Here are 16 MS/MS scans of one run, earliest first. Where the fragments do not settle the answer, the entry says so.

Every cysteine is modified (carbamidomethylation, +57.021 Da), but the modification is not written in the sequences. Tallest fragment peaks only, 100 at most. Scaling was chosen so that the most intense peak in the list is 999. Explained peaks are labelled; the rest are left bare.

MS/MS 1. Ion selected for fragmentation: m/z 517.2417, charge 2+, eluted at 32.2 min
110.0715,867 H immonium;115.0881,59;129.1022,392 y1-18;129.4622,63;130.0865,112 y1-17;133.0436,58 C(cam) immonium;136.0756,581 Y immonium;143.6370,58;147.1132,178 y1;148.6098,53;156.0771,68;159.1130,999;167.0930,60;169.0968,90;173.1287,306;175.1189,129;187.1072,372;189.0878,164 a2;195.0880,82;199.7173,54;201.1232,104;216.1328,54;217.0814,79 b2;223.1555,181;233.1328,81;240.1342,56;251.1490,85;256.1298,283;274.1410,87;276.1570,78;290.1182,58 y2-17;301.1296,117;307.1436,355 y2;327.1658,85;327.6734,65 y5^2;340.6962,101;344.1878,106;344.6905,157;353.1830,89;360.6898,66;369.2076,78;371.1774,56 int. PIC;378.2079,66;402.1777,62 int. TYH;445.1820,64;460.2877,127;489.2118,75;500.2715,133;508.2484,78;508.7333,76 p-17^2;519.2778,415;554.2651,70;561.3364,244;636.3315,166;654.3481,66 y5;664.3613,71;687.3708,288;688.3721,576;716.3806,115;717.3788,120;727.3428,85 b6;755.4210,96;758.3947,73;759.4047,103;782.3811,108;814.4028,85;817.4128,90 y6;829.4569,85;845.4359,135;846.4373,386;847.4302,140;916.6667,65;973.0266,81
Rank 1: DTYHPICK [35%]

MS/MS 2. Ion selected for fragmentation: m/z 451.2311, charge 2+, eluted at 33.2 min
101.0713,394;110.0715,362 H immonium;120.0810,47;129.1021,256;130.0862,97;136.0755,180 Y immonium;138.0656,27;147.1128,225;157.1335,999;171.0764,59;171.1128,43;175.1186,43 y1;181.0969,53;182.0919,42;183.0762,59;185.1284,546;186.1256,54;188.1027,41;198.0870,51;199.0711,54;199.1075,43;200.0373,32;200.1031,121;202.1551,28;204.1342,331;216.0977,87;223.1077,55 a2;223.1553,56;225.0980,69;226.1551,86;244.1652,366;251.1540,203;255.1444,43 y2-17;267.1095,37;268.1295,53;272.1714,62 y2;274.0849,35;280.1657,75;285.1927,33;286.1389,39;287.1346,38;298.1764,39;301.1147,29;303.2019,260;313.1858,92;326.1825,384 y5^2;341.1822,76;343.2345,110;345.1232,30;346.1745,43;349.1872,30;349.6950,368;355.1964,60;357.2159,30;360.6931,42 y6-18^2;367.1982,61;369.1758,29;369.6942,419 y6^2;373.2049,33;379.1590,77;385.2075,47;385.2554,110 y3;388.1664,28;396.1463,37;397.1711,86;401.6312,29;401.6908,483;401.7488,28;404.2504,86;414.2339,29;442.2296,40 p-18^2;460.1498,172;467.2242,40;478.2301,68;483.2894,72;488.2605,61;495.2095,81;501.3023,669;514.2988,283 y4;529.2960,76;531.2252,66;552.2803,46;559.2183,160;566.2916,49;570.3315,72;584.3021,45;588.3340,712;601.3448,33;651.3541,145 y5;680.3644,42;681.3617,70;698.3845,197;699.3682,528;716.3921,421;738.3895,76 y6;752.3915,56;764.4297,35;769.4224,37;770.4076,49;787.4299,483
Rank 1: YSHELPR [90%]
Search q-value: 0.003

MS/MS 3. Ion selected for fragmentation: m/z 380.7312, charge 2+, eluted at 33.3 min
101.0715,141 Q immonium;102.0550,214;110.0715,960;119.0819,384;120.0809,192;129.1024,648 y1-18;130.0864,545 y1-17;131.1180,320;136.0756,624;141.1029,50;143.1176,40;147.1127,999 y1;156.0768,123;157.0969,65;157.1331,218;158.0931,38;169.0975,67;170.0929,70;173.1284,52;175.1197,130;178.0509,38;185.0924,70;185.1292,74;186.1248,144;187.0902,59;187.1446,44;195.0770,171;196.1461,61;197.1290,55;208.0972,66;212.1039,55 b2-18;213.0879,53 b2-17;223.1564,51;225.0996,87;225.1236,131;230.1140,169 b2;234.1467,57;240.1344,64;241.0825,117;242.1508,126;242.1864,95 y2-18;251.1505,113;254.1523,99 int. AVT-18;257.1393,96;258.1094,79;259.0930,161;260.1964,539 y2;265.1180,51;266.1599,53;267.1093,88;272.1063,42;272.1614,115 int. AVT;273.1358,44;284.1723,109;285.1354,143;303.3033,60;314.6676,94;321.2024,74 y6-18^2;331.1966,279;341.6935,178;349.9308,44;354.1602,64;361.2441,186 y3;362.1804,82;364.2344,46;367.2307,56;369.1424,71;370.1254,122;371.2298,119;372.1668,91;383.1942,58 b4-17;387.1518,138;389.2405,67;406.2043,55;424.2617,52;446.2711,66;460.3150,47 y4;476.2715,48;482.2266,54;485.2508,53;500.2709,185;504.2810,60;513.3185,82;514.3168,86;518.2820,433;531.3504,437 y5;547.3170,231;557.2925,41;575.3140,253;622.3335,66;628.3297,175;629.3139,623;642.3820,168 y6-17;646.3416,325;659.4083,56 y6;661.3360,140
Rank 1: TQAVTLK [99%]
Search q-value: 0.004

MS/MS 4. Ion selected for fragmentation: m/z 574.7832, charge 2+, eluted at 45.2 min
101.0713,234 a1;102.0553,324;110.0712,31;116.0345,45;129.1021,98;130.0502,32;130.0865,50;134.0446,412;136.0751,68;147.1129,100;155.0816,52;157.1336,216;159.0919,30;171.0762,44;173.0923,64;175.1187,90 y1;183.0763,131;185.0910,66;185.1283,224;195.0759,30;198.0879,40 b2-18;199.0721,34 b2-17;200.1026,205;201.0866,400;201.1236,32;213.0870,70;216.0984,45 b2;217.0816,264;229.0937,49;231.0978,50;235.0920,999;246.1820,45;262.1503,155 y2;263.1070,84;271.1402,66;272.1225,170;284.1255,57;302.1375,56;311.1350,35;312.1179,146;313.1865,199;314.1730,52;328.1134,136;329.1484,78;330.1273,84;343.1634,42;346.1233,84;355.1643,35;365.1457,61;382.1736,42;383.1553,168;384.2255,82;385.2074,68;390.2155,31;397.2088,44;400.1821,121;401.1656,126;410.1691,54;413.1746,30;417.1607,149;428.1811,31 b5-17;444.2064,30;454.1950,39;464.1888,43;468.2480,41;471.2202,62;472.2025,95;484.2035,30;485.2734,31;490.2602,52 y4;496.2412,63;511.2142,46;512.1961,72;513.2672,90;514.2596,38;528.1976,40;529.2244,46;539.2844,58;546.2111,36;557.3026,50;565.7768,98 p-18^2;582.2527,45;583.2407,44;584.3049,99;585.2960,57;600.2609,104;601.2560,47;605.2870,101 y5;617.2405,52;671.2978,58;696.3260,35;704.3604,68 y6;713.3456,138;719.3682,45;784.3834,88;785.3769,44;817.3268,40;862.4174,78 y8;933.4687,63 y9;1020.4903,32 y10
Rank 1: QSAGTVDLDSR [90%]
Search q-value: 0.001

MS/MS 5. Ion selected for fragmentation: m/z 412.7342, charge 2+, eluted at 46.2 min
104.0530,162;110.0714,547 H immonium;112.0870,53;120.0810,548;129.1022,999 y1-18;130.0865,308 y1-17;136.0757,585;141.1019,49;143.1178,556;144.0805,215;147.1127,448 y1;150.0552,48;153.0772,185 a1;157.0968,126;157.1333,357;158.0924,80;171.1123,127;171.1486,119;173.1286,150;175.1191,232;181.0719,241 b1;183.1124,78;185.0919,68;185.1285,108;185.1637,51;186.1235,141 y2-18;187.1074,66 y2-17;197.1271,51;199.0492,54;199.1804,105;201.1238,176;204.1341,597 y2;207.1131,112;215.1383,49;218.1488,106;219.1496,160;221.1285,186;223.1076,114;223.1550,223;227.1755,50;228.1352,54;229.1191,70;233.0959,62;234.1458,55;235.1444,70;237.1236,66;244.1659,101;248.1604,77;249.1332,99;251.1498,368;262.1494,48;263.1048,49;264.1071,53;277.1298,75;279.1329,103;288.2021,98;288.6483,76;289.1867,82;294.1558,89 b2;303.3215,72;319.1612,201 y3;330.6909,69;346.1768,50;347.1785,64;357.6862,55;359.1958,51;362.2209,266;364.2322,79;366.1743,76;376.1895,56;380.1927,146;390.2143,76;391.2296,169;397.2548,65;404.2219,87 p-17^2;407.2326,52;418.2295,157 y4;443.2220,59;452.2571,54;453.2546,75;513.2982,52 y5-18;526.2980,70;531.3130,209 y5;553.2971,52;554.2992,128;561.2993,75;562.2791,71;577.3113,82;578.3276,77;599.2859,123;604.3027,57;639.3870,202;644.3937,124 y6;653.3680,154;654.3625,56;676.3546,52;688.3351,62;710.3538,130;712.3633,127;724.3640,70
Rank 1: [+43.0058]-HIIVDGK [90%]
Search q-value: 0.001

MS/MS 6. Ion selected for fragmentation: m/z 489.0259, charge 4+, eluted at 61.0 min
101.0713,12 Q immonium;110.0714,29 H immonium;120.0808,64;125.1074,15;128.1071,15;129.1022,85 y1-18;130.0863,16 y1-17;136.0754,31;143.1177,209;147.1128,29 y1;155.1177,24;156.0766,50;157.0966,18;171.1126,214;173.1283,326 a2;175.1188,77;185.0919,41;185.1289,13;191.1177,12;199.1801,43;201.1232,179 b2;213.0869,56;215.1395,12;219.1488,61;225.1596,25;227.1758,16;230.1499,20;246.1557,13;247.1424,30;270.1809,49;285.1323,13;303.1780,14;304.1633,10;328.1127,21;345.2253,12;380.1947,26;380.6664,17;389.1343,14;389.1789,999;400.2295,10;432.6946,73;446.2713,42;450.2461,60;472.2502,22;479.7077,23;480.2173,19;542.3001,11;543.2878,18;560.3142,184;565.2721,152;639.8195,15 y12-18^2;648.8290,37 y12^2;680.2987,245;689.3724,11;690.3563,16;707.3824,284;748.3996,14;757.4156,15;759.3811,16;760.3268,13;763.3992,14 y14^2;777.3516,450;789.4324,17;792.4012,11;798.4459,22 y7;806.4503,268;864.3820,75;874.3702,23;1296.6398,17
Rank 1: SILLTKPDGTQSNLHSIK with an M+1 precursor [85%]
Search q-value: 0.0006

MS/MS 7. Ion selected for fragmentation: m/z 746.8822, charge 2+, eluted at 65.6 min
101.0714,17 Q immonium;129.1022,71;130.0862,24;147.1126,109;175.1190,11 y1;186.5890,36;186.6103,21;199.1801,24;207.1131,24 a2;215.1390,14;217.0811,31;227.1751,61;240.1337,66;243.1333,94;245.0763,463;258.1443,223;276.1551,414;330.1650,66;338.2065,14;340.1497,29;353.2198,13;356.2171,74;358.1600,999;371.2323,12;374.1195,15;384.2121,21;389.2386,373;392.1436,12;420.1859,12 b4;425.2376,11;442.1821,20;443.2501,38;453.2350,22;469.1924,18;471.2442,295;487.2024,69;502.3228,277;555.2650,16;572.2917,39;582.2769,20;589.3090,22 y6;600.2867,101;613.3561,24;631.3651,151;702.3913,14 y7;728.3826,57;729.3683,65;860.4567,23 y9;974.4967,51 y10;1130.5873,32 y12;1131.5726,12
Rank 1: SFQGVNGTLGGNSVR [70%]

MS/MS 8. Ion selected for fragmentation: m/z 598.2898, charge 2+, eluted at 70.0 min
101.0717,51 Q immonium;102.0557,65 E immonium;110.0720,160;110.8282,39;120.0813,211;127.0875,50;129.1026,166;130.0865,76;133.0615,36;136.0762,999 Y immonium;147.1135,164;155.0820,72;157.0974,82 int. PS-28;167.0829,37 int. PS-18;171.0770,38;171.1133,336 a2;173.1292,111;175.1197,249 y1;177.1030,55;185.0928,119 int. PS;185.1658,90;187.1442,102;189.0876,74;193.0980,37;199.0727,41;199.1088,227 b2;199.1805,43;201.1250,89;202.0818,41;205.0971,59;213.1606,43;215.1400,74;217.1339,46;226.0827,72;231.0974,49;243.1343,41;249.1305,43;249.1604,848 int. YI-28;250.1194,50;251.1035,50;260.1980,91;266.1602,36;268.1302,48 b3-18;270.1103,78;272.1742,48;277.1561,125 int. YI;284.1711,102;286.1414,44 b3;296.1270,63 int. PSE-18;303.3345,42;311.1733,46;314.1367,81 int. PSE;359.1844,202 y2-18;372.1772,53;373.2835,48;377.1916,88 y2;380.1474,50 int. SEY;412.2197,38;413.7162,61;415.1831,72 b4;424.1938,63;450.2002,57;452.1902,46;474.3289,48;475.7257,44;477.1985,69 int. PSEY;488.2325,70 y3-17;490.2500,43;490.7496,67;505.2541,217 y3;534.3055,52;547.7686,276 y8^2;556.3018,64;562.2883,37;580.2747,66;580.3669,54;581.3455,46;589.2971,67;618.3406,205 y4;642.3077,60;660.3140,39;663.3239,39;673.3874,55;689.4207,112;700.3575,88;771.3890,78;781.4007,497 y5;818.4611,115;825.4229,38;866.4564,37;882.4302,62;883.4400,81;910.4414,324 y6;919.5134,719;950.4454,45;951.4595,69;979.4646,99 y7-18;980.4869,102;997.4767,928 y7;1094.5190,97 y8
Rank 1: TPSEYIQW[+15.9949]R [90%]
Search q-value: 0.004

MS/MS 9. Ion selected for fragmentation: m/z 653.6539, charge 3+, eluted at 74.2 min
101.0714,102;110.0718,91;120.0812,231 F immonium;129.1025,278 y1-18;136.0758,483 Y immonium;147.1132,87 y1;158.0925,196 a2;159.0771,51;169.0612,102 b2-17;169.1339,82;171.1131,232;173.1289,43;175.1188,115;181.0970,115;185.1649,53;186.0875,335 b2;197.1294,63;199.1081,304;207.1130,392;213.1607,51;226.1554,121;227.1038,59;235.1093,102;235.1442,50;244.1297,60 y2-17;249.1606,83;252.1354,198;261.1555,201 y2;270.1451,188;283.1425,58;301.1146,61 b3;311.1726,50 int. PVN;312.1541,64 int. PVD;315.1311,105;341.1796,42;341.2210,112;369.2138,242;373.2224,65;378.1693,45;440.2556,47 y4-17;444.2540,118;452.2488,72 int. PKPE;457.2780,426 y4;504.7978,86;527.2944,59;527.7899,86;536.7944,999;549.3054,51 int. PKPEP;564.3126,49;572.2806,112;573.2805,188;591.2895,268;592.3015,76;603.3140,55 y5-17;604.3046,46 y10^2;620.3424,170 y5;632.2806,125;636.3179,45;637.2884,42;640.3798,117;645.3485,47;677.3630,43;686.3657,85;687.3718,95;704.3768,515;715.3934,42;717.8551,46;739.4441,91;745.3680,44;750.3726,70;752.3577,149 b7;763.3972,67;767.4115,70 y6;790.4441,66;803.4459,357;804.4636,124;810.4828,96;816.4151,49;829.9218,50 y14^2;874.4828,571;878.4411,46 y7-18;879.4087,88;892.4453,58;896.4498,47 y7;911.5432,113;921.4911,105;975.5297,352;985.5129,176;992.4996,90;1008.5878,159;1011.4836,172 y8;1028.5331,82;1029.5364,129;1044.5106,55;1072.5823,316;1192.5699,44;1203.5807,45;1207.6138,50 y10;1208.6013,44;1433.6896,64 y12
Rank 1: NADPKPEPVDEFYPVNK [99%]
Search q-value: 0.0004

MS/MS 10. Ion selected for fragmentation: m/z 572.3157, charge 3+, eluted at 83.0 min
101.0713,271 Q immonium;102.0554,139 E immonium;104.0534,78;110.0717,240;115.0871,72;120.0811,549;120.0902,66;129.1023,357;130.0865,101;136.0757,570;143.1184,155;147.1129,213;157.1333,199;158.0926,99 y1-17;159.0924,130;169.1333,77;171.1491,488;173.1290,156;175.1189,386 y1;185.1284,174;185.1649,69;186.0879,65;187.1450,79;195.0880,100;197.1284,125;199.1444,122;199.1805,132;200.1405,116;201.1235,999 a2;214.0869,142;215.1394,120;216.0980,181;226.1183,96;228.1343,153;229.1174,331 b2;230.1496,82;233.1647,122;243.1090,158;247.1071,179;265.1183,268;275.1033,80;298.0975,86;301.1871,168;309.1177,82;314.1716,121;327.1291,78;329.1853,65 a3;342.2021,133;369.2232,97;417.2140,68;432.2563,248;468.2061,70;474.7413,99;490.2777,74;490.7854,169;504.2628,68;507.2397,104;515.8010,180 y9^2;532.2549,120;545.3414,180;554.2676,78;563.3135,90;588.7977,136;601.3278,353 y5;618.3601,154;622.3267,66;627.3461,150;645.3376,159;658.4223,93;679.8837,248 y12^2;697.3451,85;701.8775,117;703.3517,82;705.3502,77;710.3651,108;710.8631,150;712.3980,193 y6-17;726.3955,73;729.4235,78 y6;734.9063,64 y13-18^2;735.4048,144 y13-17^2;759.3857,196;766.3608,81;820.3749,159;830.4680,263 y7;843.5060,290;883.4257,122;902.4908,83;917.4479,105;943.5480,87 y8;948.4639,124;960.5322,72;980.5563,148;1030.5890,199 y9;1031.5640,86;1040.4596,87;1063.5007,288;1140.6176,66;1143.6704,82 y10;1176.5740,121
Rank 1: DLQSQLSITKPELSR [99%]
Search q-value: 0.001

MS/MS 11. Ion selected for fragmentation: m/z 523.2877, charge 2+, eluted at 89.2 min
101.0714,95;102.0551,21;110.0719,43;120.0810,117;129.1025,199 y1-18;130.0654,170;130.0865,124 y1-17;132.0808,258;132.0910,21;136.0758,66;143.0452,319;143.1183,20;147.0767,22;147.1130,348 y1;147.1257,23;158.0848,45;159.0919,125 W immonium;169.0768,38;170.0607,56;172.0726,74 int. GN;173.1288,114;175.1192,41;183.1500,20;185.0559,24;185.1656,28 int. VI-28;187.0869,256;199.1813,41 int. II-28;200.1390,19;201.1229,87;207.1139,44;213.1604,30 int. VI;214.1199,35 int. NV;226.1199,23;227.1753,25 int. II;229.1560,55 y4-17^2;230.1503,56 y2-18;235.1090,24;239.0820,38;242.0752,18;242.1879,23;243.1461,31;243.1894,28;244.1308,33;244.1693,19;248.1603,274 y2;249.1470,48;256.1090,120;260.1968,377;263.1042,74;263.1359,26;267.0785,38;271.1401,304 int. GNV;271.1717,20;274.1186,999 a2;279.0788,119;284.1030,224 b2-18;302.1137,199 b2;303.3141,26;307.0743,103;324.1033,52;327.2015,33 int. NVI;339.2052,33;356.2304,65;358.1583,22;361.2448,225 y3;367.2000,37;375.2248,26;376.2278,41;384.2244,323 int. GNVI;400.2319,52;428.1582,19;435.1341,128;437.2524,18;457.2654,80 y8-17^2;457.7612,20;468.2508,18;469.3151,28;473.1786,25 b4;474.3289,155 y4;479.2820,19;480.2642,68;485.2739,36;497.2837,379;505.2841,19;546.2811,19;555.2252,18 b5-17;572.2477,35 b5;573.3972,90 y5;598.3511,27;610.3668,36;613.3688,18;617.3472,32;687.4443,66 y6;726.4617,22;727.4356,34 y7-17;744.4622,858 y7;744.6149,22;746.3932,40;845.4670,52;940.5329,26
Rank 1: DWGNVIITK [99%]
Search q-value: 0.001

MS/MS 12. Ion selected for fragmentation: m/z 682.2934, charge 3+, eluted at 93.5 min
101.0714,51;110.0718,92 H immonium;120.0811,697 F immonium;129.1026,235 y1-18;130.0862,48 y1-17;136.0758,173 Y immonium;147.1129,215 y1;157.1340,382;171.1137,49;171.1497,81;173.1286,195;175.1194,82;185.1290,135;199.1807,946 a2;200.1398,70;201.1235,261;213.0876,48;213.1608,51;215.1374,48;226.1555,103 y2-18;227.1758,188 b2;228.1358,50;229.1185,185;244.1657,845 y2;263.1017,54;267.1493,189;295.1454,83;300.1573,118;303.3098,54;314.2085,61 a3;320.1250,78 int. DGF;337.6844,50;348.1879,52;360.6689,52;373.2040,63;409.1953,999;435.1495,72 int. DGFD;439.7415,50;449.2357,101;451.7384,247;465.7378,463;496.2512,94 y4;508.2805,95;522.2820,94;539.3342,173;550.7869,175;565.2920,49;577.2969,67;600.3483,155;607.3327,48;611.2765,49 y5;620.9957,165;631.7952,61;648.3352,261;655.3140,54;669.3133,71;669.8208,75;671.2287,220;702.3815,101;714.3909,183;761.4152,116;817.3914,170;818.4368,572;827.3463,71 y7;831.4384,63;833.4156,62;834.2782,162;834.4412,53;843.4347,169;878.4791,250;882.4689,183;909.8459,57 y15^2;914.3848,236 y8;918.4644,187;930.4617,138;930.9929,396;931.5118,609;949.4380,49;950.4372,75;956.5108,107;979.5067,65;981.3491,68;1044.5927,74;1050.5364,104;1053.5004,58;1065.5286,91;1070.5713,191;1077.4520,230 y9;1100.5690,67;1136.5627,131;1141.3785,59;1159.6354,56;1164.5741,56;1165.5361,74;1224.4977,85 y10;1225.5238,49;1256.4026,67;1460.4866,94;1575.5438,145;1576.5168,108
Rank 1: LIDGFDCFYSTDDHDPK [99%]
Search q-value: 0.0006

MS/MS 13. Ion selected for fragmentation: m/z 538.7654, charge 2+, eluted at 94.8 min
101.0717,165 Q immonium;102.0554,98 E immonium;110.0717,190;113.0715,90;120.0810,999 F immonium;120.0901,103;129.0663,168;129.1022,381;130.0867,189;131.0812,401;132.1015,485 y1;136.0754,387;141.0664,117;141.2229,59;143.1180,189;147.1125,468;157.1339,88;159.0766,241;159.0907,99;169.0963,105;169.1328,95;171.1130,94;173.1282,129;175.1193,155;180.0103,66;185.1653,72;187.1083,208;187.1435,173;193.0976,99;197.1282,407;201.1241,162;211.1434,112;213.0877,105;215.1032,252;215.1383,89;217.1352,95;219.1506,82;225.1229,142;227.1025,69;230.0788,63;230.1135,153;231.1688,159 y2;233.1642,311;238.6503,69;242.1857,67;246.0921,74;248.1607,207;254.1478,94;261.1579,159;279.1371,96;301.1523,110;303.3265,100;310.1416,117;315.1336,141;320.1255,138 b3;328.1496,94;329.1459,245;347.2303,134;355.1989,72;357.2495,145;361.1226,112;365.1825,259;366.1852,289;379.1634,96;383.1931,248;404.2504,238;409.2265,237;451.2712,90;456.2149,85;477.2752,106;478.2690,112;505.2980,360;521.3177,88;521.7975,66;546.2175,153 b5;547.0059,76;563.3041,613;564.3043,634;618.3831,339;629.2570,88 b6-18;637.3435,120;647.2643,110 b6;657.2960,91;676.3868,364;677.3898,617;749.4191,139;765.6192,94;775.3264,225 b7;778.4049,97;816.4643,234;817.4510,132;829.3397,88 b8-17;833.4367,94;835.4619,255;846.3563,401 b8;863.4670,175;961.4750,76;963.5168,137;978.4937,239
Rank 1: FGDPETQAVL [85%]
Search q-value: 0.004

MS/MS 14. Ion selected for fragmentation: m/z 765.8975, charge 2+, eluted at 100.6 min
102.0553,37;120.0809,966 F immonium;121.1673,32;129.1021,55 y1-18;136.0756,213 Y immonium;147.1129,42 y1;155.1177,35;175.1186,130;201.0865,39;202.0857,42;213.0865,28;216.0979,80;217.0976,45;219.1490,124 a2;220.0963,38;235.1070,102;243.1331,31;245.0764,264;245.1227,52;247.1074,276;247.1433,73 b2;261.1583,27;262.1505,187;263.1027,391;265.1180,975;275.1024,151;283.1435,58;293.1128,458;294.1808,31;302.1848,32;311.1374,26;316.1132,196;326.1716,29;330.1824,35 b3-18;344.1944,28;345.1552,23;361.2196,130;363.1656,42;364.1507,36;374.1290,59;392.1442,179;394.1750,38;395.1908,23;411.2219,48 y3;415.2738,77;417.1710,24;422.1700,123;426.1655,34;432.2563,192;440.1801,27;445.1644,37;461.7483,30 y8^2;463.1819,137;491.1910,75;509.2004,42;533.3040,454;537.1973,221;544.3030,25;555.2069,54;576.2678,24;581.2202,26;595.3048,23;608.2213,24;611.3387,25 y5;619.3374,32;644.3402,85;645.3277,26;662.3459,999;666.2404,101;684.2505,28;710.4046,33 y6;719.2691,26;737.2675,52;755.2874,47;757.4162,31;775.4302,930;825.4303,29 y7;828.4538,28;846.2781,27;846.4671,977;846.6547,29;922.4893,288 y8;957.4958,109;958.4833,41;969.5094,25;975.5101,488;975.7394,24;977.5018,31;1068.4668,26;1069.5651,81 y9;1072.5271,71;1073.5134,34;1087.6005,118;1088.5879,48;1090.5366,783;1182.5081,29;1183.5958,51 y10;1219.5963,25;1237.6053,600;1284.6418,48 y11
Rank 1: VFTNFPDVTVTYK [90%]
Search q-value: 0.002

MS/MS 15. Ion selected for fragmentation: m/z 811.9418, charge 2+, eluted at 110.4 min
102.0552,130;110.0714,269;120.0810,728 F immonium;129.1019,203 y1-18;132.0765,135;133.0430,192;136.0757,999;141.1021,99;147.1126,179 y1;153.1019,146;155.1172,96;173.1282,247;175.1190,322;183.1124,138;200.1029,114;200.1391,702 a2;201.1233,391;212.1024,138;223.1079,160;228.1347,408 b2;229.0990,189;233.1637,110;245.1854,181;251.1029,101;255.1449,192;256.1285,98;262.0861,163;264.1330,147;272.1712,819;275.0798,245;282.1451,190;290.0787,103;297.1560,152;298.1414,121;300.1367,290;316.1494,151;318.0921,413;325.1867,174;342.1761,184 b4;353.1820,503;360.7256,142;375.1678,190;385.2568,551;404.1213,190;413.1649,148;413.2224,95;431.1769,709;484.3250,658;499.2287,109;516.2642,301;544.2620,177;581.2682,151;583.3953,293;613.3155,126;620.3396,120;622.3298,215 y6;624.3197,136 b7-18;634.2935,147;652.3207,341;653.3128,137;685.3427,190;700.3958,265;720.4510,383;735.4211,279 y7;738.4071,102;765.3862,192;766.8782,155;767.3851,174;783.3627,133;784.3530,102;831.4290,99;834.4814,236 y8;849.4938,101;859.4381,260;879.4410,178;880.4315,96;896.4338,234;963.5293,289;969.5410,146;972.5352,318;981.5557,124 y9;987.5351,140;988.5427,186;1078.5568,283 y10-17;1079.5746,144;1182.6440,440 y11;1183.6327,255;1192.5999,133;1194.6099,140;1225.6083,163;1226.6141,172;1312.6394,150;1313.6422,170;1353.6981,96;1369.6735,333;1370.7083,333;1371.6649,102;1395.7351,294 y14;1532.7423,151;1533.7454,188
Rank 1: NLGGVSNFVISSITSK [90%]
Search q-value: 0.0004

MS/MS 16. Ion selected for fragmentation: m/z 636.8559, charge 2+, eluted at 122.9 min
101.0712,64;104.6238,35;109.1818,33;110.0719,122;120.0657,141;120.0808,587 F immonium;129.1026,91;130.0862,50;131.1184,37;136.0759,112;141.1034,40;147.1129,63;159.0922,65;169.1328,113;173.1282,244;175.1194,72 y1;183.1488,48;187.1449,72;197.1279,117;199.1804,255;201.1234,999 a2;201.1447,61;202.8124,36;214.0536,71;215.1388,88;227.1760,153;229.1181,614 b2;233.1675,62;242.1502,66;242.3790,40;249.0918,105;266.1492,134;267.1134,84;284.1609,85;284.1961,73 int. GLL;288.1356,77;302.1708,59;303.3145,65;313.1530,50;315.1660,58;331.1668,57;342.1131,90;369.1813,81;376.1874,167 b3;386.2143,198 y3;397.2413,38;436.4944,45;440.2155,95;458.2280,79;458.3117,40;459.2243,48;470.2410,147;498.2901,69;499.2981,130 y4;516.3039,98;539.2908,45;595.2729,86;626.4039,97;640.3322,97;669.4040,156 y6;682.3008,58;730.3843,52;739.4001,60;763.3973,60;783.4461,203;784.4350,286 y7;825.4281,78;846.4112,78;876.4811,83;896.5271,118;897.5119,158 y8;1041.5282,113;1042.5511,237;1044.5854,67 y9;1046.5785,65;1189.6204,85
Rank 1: DLFLN[+0.9840]GLLPNR [90%]
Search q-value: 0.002

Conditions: Proteins were digested with trypsin. The data were collected using HCD fragmentation.